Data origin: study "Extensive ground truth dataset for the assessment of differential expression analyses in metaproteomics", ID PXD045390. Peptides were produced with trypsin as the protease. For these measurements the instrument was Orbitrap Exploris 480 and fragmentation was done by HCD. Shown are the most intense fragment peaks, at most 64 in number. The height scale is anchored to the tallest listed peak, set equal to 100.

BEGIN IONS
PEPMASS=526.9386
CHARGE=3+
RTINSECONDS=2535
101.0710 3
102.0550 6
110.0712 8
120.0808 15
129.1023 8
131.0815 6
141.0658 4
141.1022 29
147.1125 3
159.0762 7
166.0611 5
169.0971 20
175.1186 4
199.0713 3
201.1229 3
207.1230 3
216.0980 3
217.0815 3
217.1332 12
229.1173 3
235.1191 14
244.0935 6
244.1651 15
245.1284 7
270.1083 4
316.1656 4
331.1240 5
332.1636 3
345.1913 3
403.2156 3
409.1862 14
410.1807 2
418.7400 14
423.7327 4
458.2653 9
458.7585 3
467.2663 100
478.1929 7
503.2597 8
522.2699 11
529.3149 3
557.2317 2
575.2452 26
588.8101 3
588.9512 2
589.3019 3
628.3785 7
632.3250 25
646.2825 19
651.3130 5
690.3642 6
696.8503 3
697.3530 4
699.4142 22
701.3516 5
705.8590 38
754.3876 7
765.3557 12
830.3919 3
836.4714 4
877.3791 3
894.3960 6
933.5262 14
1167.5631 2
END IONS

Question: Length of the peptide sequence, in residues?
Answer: 14 residues long.

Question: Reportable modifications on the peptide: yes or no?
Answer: No reportable modification.

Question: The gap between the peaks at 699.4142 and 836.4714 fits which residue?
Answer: A difference of 137.0572 is observed; it matches histidine (H), residue mass 137.0589.

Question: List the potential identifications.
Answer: APFSQDPHAVREPK (confidence 0.99)

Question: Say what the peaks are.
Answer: Q immonium 101.07, E immonium 102.06, H immonium 110.07, F immonium 120.08, y1-H2O 129.10, a2 141.10, y1 147.11, b2 169.10, PH-CO internal 207.12, SQ internal 216.10, PF-CO internal 217.13, PH internal 235.12, QD internal 244.09, y2 244.17, PF internal 245.13, b3 316.17, SQD internal 331.12, y7++ 418.74, y8-H2O++ 458.27, y8++ 467.27, FSQD internal 478.19, y13+++ 503.26, PFSQD internal 575.25, y10++ 588.81, y5 628.38, y11++ 632.33, b6 646.28, PHAVRE internal 690.36, y12-H2O++ 696.85, y12-NH3++ 697.35, y6 699.41, y12++ 705.86, y13++ 754.39, y7 836.47, y8 933.53
Likely co-fragmented peptide: ASENELSM[+15.9949]R (2+), giving b2 159.08, y1 175.12, y3 409.19, y4 522.27, y5 651.31, y6 765.36, y7 894.40